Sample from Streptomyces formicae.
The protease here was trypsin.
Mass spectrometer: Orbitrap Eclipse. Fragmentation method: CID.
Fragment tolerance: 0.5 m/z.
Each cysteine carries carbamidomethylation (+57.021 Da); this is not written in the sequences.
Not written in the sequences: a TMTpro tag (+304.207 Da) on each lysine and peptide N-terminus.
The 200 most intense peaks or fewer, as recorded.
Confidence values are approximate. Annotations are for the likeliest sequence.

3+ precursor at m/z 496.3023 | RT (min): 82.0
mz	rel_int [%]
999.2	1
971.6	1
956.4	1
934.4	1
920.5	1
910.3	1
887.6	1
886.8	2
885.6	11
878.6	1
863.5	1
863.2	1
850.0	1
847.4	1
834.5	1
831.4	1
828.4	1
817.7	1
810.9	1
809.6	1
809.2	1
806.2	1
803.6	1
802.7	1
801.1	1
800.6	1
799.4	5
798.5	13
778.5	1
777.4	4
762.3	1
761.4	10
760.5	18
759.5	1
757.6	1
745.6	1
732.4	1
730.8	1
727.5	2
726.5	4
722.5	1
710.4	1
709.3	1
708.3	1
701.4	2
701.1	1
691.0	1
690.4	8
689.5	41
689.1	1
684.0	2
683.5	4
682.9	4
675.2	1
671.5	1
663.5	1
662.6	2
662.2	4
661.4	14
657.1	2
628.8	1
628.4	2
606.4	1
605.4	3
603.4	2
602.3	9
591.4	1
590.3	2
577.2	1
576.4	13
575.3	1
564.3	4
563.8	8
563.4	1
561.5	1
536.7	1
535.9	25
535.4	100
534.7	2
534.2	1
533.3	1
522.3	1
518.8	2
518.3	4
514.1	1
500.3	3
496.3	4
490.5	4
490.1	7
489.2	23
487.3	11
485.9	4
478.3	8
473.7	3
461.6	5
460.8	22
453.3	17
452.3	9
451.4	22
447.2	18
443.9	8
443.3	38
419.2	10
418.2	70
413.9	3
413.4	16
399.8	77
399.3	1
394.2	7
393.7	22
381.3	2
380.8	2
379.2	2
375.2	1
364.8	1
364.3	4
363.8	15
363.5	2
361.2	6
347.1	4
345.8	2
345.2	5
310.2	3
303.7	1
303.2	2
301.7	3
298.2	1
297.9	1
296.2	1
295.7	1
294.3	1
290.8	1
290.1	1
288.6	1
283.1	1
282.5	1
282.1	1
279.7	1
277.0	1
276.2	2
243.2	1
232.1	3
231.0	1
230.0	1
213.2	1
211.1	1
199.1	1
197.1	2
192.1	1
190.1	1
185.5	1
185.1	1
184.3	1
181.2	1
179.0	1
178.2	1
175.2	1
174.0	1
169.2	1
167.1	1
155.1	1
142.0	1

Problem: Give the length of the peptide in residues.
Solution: Its length is 12 residues.

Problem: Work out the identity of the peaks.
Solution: 361.2 y3 | 418.2 y4 | 489.2 y5 | 602.3 y6 | 301.7 y6^2+ | 798.5 y8 | 399.8 y8^2+ | 576.4 b3 | 689.5 b4 | 885.6 b6 | 443.3 b6^2+ | 563.8 b9^2+ | 628.4 b10^2+ | 487.3 b2-H2O | 535.4 y11^2+ or b8^2+ | 419.2 y4 M+1 | 490.1 y5 M+1 | 577.2 b3 M+1 | 603.4 y6 M+1 | 690.4 b4 M+1 | 799.4 y8 M+1 | 886.8 b6 M+1

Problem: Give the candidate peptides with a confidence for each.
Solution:
* ISALPVLAGEGR (prob. 0.99)

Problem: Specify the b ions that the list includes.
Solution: b3, b4, b6, b9 and b10.

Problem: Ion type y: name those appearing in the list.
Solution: y3, y4, y5, y6 and y8.

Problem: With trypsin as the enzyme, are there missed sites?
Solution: No missed sites.